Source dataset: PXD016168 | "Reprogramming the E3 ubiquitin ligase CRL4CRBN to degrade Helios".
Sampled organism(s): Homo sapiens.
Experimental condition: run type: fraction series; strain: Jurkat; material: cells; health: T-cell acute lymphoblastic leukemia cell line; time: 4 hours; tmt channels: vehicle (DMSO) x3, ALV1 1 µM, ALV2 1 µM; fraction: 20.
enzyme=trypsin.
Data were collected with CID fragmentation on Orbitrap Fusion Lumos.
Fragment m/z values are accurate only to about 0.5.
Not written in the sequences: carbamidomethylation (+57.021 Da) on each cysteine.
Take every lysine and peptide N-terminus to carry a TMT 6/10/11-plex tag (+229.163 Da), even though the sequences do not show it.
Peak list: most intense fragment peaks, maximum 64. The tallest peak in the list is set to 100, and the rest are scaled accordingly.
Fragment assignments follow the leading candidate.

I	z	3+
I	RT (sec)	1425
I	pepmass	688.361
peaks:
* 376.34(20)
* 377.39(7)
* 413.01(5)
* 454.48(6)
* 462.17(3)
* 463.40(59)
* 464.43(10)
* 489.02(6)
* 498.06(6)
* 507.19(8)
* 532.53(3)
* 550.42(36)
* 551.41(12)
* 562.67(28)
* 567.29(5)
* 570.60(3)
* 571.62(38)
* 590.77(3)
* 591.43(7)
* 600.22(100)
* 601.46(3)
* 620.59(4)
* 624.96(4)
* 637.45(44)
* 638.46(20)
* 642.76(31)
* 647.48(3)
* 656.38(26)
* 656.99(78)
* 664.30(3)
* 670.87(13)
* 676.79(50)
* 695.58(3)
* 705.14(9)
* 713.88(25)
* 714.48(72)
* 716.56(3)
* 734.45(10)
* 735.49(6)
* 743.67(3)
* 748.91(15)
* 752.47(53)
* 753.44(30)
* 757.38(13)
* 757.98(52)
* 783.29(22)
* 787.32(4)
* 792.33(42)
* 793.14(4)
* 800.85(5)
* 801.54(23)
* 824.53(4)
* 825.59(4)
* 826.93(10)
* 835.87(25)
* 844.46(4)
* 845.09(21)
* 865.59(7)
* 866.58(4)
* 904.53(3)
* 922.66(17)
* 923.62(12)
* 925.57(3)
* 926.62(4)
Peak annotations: 376.34 is y1 +K, 463.40 is y2 +S, 550.42 is y3 +S, 637.45 is y4 +S, 752.47 is y5 +D, 865.59 is y6 +L, 922.66 is y7 +G, 695.58 is b4, 824.53 is b5 +E, 925.57 is b6 +T, 507.19 is b7^2 +S, 571.62 is b8^2 +E, 600.22 is b9^2 +G, 656.38 is b10^2 +L, 713.88 is b11^2 +D, 757.38 is b12^2 +S, 844.46 is b14^2 +SS, 734.45 is y5-H2O, 904.53 is y7-H2O, 705.14 is b11-H2O^2, 377.39 is y1 M+1, 464.43 is y2 M+1, 551.41 is y3 M+1, 638.46 is y4 M+1, 753.44 is y5 M+1, 866.58 is y6 M+1, 923.62 is y7 M+1
Plausible peptides:
- VHTQETSEGLDSSSK (0.99)
Elemental formula: C80[13C]8H145N21[15N]2O33
Share of listed intensity explained: 50%
Bonds covered: 11 of 14
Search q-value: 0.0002
Observed mass: 2062.061 Da